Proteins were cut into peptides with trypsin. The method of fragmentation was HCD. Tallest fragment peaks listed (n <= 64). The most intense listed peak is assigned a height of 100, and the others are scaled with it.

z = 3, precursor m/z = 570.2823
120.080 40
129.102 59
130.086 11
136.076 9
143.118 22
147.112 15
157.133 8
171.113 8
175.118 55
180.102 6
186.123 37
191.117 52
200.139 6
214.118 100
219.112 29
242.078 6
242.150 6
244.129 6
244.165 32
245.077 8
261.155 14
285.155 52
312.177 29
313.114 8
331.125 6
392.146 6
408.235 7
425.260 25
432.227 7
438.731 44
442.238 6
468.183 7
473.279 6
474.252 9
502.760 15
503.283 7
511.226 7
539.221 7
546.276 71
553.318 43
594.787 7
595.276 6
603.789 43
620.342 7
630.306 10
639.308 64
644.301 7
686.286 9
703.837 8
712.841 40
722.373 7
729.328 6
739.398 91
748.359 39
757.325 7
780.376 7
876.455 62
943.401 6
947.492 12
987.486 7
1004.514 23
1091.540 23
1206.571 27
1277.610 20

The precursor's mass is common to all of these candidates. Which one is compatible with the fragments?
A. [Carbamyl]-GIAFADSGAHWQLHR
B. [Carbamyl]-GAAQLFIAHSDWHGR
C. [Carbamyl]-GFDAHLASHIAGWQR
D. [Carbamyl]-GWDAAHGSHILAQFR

A, namely [Carbamyl]-GIAFADSGAHWQLHR. The b and y ions that match come to 22 for A, 2 for B, 3 for C and 3 for D.

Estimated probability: 99%
Annotated peaks:
immonium F	120.080
y1	175.118
a2	186.123
int. AF-CO	191.117
b2	214.118
int. AF	219.112
int. QL	242.150
b3	285.155
y2	312.177
int. ADSG	331.125
y3-NH3	408.235
y3	425.260
b4	432.227
y6²⁺	438.731
y7²⁺	474.252
y8²⁺	502.760
y9²⁺	546.276
y4	553.318
y10-H2O²⁺	594.787
y10-NH3²⁺	595.276
y10²⁺	603.789
y11-H2O²⁺	630.306
y11²⁺	639.308
y12-H2O²⁺	703.837
y12²⁺	712.841
y5-NH3	722.373
y5	739.398
y13²⁺	748.359
y6	876.455
y7	947.492
y8-NH3	987.486
y8	1004.514
y9	1091.540
y10	1206.571
y11	1277.610